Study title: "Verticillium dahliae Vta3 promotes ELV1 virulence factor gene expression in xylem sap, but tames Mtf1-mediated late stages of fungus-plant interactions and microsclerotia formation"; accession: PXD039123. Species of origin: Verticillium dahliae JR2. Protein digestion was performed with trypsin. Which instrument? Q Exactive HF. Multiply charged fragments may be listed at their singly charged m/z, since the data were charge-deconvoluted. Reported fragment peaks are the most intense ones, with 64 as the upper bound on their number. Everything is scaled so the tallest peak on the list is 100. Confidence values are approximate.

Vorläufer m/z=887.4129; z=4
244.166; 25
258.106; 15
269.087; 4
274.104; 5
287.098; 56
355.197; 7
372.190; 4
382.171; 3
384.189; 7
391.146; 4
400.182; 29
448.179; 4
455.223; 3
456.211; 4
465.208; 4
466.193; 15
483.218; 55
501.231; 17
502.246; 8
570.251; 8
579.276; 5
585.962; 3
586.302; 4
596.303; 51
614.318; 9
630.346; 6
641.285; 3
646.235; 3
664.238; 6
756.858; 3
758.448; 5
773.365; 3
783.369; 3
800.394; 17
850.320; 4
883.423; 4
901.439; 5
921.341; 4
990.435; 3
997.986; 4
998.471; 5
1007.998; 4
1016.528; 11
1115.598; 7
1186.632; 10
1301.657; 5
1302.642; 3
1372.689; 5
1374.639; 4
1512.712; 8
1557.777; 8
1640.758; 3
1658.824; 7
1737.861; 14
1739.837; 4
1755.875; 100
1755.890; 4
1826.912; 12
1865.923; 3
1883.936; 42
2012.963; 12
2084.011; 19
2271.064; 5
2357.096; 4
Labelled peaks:
- y16, 1755.875
- b2, 287.098
- b4-H2O, 483.218
- b5-H2O, 596.303
- y18, 1883.936
- b3, 400.182
- y2, 244.166
- y20, 2084.011
- b6, 800.394
- b4, 501.231
- internal GEA, 258.106
- y16-H2O, 1737.861
- y19, 2012.963
- y17, 1826.912
- y8, 1016.528
- y10, 1186.632
- b5, 614.318
- y14, 1557.777
- y4, 502.246
- internal PTGQAD, 570.251
- internal PTGQ, 384.189
- y3-H2O, 355.197
- y9, 1115.598
- y15, 1658.824
- y5, 630.346
- y11, 1301.657
- y19-NH3++, 998.471
- b7, 901.439
- y6, 758.448
- y12, 1372.689
- internal SGE, 274.104
- y19-H2O++, 997.986
- y16+++ 13C, 586.302
- y23, 2357.096
- b2-H2O, 269.087
- b7-H2O, 883.423
- internal TSSD, 391.146
- a3, 372.190
- internal PTGQA, 455.223
- y16+++, 585.962
- y18-H2O, 1865.923
- b3-H2O, 382.171
- b6-NH3, 783.369
Proposed sequence: [+57.0215]-DNLTLWTSSDSGEAEGAPTGQADAVEEKKEEPK
Match confidence: moderate, 75%
Lower-ranked matches: anything else (very low, 25%)
Measured neutral mass: 3545.622 Da